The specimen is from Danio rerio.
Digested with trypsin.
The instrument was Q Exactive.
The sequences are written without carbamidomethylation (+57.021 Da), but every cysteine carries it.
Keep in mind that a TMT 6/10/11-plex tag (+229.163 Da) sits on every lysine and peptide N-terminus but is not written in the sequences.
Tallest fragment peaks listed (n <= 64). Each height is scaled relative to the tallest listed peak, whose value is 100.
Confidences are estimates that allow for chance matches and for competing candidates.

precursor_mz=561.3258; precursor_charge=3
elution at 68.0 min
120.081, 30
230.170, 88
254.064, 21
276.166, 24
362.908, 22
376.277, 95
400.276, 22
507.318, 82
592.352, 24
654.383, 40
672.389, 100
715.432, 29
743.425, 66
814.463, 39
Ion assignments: y1 +K = 376.277 | y2 +M = 507.318 | y3 +F = 654.383 | b2 +GL = 400.276 | b5 +NTG = 672.389 | b6 +A = 743.425 | b7 +A = 814.463 | a6 = 715.432 | F immonium = 120.081 | intact tag = 230.170
Assignment: GLNTGAALTFMK
Probability correct: 99%
PTMs: only the fixed ones; Mass error: -4.9 ppm; Bonds covered: 7 of 11; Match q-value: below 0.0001; From protein: Uncharacterized protein col6a3 isoform X1 (col6a3, A0AC58GGD6); Residues: 716-727; Species: Danio rerio; Observed mass: 1680.956 Da; Order not shown by the fragments: G1-L2, N3-G5, L8-T9